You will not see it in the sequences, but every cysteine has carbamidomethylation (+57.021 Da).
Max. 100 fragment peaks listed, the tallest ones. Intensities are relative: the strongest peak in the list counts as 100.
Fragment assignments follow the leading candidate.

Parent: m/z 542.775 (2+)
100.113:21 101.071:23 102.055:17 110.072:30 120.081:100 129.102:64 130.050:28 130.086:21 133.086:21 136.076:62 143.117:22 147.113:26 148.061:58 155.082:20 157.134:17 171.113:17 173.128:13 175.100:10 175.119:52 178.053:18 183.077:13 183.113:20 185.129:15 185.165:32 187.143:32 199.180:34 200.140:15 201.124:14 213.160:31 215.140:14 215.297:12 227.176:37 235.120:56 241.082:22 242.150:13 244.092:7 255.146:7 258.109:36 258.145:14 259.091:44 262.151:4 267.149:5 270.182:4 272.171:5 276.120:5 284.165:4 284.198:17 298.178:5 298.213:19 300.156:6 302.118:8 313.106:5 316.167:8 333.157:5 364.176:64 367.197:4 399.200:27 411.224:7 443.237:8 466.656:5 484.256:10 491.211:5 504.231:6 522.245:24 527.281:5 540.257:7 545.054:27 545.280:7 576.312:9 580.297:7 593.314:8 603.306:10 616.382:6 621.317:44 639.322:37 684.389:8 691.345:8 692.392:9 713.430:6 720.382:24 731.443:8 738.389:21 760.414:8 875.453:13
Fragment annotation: F immonium at 120.081 | b3-18 at 364.176 | y1 at 148.061 | b2 at 235.120 | b6-18 at 621.317 | y2-17 at 259.091 | b6 at 639.322 | y2-18 at 258.109 | H immonium at 110.072 | y1-18 at 130.050 | b5-18 at 522.245 | b7-18 at 720.382 | Q immonium at 101.071 | b7 at 738.389 | E immonium at 102.055 | int ASV at 258.145 | int PFA at 316.167 | b5 at 540.257 | y5-18 at 527.281 | y2 at 276.120 | int VVA at 270.182
Best hit: HPFASVVAQE
Probability correct: 99%
Modifications: none
Intensity explained: 40%
Cleavages seen: 6 of 9
Species: Mus musculus
Neutral mass: 1083.535 Da
Cleavage: one end was not made by the enzyme
Residues the ladder does not order: H1-P2, F3-S5

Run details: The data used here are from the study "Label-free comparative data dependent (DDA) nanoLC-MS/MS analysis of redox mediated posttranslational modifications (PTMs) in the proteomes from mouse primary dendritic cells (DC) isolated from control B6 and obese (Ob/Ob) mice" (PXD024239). Species: Mus musculus. Protease for the digest: trypsin. The instrument used was Q Exactive HF.